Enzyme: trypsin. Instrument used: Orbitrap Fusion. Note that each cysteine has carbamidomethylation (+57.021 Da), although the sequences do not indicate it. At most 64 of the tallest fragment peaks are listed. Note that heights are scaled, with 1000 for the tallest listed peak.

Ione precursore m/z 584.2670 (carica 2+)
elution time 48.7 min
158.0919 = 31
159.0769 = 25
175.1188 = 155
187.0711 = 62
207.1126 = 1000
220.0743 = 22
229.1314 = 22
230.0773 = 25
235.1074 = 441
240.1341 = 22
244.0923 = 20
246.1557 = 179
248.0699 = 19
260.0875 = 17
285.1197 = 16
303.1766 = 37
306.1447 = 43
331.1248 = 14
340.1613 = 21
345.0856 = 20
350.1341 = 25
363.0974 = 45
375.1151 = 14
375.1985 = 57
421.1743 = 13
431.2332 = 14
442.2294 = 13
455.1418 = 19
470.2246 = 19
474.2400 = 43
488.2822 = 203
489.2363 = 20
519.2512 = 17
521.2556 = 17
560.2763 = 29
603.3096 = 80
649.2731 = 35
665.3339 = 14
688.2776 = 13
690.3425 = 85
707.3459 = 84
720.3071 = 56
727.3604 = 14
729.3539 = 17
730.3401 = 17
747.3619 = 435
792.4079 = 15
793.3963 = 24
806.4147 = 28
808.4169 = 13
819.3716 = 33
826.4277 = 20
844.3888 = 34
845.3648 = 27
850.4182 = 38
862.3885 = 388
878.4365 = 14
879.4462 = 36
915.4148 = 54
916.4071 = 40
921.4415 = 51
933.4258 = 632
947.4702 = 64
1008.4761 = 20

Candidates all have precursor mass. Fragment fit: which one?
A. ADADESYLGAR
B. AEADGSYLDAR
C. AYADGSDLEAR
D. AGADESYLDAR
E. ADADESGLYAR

Option C. Number of matched b and y ions: 4 for A, 2 for B, 12 for C, 2 for D and 3 for E.

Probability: 99%
Ion assignments:
158.0919: y1-NH3
159.0769: internal AD-CO
175.1188: y1
187.0711: internal AD
207.1126: a2
229.1314: y2-NH3
235.1074: b2
244.0923: internal ADG
246.1557: y2
260.0875: internal DGS
306.1447: b3
331.1248: internal ADGS
350.1341: internal YAD
375.1151: internal DGSD
375.1985: y3
421.1743: b4
488.2822: y4
603.3096: y5
690.3425: y6
729.3539: y7-H2O
730.3401: y7-NH3
747.3619: y7
845.3648: y8-NH3
862.3885: y8
915.4148: y9-H2O
916.4071: y9-NH3
933.4258: y9